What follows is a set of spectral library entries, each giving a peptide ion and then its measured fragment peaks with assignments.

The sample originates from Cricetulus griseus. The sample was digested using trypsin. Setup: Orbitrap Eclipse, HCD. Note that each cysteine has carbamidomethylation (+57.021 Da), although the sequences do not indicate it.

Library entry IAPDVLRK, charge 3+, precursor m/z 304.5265
104.052 / 52
110.071 / 81
111.116 / 264
112.086 / 28 = Imm-R-NH3
120.080 / 404
129.102 / 330 = y1-H2O+
130.086 / 105 = y1-NH3+
136.075 / 625
141.101 / 57
147.112 / 150 = y1+
155.081 / 29
157.133 / 193 = a2+
158.092 / 36
173.127 / 39
175.118 / 361
183.148 / 28
185.091 / 29
185.127 / 66 = b2+
185.164 / 42
186.123 / 61
187.089 / 28
193.097 / 1000
193.120 / 29
199.168 / 85
213.086 / 65
213.158 / 32
213.812 / 75
221.091 / 126
230.626 / 40
233.162 / 63
233.641 / 44
246.154 / 34
247.658 / 40
251.654 / 194
260.196 / 33
274.185 / 113
283.176 / 35
286.150 / 35
288.202 / 116
300.178 / 29
311.206 / 50
320.212 / 178
322.185 / 36
326.673 / 33
345.222 / 34
352.232 / 33
355.219 / 29 = y6-H2O++
357.251 / 98
364.226 / 375 = y6++
370.243 / 39
383.223 / 51
387.270 / 980
399.746 / 94 = y7++
416.292 / 44 = y3+
419.188 / 34
434.236 / 29
456.293 / 31
476.265 / 62
494.231 / 61
502.299 / 37
515.364 / 88 = y4+
542.365 / 90
630.392 / 169 = y5+
652.333 / 38
Conf.: 0.90